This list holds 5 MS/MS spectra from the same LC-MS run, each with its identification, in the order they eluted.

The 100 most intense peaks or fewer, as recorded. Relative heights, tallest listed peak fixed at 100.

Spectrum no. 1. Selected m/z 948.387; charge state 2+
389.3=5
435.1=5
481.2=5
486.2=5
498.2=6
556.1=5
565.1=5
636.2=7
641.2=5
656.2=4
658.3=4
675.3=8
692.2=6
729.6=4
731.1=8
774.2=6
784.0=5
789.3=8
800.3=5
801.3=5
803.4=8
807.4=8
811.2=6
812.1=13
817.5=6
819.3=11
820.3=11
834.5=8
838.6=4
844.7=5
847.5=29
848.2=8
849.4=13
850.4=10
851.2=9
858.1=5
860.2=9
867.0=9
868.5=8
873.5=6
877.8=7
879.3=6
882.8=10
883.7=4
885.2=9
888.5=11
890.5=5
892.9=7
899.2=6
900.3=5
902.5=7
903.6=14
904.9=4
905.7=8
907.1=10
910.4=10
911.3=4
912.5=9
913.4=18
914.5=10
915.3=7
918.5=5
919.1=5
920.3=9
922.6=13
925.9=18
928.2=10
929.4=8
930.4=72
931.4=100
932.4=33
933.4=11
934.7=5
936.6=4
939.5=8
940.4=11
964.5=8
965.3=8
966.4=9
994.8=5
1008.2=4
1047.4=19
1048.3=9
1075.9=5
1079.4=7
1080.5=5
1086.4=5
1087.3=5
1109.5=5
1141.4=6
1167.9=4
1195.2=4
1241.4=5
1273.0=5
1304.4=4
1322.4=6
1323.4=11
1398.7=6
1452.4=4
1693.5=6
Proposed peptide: MAAGNENEDDC[Carbamidomethyl]WNGKGK
P(correct): 0.99
Theoretical neutral mass: 1894.7574 Da
Marked peaks:
y4: 389.3
y7: 849.4
y8: 964.5
y9: 1079.4
y14 2+: 812.1
y15 2+: 847.5
y16 2+: 882.8
b8: 817.5
b10: 1047.4
y5-NH3: 486.2
b8-NH3: 800.3
b9-NH3: 915.3
a8: 789.3
precursor-H2O 2+: 939.5
b10 M+1: 1048.3
y9 M+1: 1080.5

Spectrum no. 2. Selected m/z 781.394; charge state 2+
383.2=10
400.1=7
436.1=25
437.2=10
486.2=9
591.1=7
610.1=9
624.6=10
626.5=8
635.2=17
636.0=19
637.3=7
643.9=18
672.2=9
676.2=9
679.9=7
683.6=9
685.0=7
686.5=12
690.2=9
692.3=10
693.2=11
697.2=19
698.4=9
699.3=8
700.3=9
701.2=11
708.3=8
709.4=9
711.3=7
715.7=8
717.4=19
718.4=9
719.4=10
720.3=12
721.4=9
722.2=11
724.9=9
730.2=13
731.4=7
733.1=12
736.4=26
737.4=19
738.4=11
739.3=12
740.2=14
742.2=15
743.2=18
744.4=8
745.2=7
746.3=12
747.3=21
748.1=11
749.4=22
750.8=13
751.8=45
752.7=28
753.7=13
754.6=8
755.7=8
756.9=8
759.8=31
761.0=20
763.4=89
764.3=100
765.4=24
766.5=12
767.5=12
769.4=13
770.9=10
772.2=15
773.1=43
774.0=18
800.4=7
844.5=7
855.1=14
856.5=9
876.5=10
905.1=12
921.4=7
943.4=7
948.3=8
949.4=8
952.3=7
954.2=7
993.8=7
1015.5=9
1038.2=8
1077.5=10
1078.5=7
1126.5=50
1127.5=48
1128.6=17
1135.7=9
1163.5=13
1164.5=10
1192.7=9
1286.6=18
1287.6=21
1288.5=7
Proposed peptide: FKC[Carbamidomethyl]PSSGTPNPTLR
P(correct): 0.99
Theoretical neutral mass: 1560.7719 Da
Marked peaks:
y4: 486.2
y6: 697.2
y11: 1126.5
y12: 1286.6
y12 2+: 643.9
b3: 436.1
b7: 764.3
b6-NH3: 690.2
b7-H2O: 746.3
precursor-NH3 2+: 773.1
y6 M+1: 698.4
b7 M+1: 765.4

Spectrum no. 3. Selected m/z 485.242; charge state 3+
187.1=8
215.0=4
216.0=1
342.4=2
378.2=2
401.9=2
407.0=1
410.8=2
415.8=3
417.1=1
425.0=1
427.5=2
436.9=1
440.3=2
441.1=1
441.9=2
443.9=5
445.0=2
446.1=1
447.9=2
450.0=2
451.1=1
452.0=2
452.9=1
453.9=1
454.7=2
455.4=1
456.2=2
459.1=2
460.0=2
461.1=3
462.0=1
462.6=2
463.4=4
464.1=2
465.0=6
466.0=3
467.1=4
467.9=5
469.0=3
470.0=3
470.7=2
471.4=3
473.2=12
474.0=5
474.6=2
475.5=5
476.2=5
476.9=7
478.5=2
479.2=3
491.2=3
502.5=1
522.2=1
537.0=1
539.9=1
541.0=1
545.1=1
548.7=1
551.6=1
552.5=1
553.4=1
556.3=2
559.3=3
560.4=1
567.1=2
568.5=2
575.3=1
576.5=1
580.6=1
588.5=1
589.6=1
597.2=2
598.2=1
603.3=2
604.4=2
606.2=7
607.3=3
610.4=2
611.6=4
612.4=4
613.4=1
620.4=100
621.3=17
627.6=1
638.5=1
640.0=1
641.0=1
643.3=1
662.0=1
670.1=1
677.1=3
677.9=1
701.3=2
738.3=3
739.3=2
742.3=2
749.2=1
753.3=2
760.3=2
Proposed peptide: TLSRDQFDIC[Carbamidomethyl]AK
P(correct): 0.98
Theoretical neutral mass: 1452.7031 Da
Marked peaks:
y4: 491.2
y5: 606.2
y6: 753.3
y10 2+: 620.4
b2: 215.0
a2: 187.1
y4-H2O or b8-H2O 2+: 473.2
y5 M+1: 607.3

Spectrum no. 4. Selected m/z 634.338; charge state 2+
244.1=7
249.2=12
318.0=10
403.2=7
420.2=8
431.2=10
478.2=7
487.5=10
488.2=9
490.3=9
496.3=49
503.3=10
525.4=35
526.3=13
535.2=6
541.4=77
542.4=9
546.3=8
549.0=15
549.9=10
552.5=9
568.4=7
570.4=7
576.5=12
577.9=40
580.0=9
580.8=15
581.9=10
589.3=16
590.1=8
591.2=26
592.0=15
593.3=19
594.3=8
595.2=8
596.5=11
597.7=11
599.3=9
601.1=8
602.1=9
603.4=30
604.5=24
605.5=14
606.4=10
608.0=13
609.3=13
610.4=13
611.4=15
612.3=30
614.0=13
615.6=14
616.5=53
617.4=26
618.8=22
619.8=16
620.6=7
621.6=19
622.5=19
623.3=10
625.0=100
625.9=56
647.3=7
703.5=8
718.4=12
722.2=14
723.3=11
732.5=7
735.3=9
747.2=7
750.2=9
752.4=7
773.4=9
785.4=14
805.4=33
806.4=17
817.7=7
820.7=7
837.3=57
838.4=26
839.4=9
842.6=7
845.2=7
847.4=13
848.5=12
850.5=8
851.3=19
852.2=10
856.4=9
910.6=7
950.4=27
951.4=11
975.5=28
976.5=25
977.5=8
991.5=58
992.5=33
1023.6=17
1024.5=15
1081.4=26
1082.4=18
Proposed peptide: IYWSDLSQKK
P(correct): 0.99
Theoretical neutral mass: 1266.6608 Da
Marked peaks:
y4: 490.3
y5: 603.4
y6: 718.4
y7: 805.4
y8: 991.5
y8 2+: 496.3
y9 2+: 577.9
b5-H2O: 647.3
b7-H2O: 847.4
b8-H2O: 975.5
a2: 249.2
precursor-H2O 2+: 625.0
y7 M+1: 806.4
y8 M+1: 992.5

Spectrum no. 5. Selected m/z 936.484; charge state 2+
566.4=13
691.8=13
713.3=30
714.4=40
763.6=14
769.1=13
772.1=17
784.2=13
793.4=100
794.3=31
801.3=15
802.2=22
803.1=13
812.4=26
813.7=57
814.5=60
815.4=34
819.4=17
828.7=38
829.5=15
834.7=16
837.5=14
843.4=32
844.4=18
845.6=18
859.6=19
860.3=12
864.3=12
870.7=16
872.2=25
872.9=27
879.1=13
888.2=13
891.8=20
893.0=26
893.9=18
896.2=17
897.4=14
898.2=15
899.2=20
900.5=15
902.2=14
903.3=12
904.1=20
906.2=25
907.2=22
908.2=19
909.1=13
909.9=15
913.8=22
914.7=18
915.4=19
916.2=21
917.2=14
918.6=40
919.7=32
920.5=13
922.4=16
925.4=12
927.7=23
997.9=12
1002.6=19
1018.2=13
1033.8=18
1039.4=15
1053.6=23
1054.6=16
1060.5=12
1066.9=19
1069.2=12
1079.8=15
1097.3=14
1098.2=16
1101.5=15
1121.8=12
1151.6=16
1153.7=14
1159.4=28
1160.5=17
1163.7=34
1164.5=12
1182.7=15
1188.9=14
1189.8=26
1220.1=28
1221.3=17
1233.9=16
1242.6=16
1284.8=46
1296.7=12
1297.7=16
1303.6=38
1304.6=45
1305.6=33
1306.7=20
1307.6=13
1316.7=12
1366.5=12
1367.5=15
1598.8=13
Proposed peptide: SEIDMNEIKVFYQKK
P(correct): 0.99
Theoretical neutral mass: 1870.9499 Da
Marked peaks:
y4: 566.4
y5: 713.3
y6: 812.4
y8: 1053.6
y9: 1182.7
y10: 1296.7
y11 2+: 714.4
y12 2+: 772.1
y13 2+: 828.7
b9: 1060.5
b10: 1159.4
b7-H2O: 801.3
b7-NH3: 802.2
b8-NH3: 915.4
precursor-H2O 2+: 927.7
b7-NH3 M+1: 803.1
y8 M+1: 1054.6
b10 M+1: 1160.5

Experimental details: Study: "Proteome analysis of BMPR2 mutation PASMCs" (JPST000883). Biological source: Mus musculus. Sample conditions: material: pulmonary artery smooth muscle cells; treatment: hypoxia. Enzyme used for proteolysis: trypsin. Data acquired on Orbitrap Fusion ETD. MS2 resolution: low (0.5 m/z tolerance).